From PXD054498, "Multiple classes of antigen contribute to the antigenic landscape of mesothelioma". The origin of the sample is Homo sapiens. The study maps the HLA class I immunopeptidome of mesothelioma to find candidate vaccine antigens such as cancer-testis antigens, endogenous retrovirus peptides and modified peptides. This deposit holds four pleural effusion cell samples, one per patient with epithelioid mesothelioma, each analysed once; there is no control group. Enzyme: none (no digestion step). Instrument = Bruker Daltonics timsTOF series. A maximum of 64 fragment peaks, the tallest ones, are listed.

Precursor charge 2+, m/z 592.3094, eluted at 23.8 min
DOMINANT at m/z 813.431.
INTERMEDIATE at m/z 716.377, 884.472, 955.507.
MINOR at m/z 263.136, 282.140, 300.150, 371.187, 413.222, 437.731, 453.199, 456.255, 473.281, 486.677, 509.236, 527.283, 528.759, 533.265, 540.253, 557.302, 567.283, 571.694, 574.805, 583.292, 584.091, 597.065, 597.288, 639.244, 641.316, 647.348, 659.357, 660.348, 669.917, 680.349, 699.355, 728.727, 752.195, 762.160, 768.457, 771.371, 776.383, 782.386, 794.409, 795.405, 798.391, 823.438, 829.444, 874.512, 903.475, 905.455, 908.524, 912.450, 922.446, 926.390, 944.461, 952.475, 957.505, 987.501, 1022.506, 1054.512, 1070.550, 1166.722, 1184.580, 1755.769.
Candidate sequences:
1. EVAAPGWAQVR - confident
Modified residues: none
Formula: C53H82N16O15
Mass error: -8.7 ppm
Intensity explained: 68%
Bonds covered: 7 of 10
Species: Homo sapiens
Precursor neutral mass: 1182.604 Da
Identified fragments:
- y4, 473.281
- y5, 659.357
- y6, 716.377
- y7, 813.431
- y8, 884.472
- y9, 955.507
- b3, 300.150
- b4, 371.187
- b8, 782.386
- y4-17, 456.255
- y6-17, 699.355
- b3-18, 282.140
- int PGWAQ, 540.253